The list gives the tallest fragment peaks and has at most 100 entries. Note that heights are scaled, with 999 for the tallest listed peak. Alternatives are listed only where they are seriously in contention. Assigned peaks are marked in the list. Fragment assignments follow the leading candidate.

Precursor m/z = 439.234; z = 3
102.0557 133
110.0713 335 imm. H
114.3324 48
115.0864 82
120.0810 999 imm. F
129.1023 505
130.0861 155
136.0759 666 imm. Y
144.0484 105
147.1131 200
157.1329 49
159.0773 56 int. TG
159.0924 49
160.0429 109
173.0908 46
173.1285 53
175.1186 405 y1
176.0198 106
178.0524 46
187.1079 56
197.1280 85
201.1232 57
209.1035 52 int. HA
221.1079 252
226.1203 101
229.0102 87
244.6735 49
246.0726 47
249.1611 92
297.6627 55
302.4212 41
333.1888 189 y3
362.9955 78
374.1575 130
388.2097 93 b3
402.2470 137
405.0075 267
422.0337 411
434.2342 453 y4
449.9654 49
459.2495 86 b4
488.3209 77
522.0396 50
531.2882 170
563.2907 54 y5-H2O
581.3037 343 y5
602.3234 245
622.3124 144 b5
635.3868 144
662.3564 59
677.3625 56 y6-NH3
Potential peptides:
1. LHHAYLFTGTR (confident)
PTMs: none
Formula: C61H90N18O15
Explained intensity: 47%
Backbone bonds with an ion: 7 of 10
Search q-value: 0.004
Precursor neutral mass: 1314.680 Da
Order not shown by the fragments: L1-H3, G9-T10

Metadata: Digestion was done with trypsin. Recorded on Orbitrap Fusion. Multiply charged fragments may be listed at their singly charged m/z, since the data were charge-deconvoluted.